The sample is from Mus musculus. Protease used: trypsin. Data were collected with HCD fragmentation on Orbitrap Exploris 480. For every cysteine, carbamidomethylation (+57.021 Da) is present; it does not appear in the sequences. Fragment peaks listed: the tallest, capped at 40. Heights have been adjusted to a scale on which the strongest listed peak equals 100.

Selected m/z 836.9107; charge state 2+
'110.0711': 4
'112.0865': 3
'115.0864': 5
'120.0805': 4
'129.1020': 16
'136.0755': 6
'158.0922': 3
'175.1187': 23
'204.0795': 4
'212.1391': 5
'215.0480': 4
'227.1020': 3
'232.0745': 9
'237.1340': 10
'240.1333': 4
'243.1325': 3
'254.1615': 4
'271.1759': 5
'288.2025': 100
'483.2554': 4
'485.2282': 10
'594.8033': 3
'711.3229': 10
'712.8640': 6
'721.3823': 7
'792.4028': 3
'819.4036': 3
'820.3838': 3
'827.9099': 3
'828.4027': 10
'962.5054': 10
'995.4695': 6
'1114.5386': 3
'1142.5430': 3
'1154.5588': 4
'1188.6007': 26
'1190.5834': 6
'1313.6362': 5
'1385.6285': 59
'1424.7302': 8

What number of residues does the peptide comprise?
The peptide has 14 residues.

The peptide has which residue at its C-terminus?
R, arginine.

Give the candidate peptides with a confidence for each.
ACPRPEGLNFQDLR (confidence 99%)

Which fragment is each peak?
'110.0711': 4 none
'112.0865': 3 imm R-NH3
'115.0864': 5 none
'120.0805': 4 imm F
'129.1020': 16 none
'136.0755': 6 none
'158.0922': 3 y(1)-NH3
'175.1187': 23 y(1)
'204.0795': 4 a(2)
'212.1391': 5 none
'215.0480': 4 none
'227.1020': 3 internal PE
'232.0745': 9 b(2)
'237.1340': 10 none
'240.1333': 4 none
'243.1325': 3 none
'254.1615': 4 internal PR
'271.1759': 5 y(2)-NH3
'288.2025': 100 y(2)
'483.2554': 4 none
'485.2282': 10 b(4)
'594.8033': 3 y(10)^2
'711.3229': 10 b(6)
'712.8640': 6 y(12)-NH3^2
'721.3823': 7 y(12)^2
'792.4028': 3 y(6)
'819.4036': 3 none
'820.3838': 3 none
'827.9099': 3 precursor-H2O^2
'828.4027': 10 precursor-NH3^2
'962.5054': 10 y(8)
'995.4695': 6 b(9)
'1114.5386': 3 a(10)
'1142.5430': 3 b(10)
'1154.5588': 4 none
'1188.6007': 26 y(10)
'1190.5834': 6 none
'1313.6362': 5 none
'1385.6285': 59 b(12)
'1424.7302': 8 y(12)-NH3

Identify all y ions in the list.
y1, y2, y6, y8, y10 and y12.